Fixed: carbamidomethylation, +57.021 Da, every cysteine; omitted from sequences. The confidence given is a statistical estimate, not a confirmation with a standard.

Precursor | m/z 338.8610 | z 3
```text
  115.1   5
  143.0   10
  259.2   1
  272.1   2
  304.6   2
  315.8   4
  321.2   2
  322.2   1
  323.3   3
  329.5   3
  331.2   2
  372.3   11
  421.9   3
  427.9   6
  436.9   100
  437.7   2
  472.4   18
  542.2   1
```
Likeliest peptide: AAELLADRR
Estimated probability: 99%
Mods: none; Molecular formula: C42H75N15O14; Monoisotopic mass: 1013.5618 Da; Error: -0.6 ppm; Matched intensity: 88%; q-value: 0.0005; Protein: DNA topoisomerase 1 (topA, P9WG49); Measured neutral mass: 1013.561 Da
Annotation:
```text
  115.1   5 a2
  143.0   10 b2
  259.2   1 ?
  272.1   2 ?
  304.6   2 ?
  315.8   4 y5(2+)
  321.2   2 ?
  322.2   1 ?
  323.3   3 ?
  329.5   3 ?
  331.2   2 ?
  372.3   11 y6(2+)
  421.9   3 ?
  427.9   6 y7-18(2+)
  436.9   100 y7(2+)
  437.7   2 ?
  472.4   18 y8(2+)
  542.2   1 ?
```

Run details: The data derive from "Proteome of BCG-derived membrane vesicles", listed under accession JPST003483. Sample origin: Mycobacterium tuberculosis variant bovis BCG. Sample details: strain: BCG; material: membrane vesicles; extract: SDS-PAGE in-gel tryptic digest. Digestion: trypsin. MS used: LTQ Orbitrap Velos Pro. MS2 resolution: low (0.5 m/z tolerance).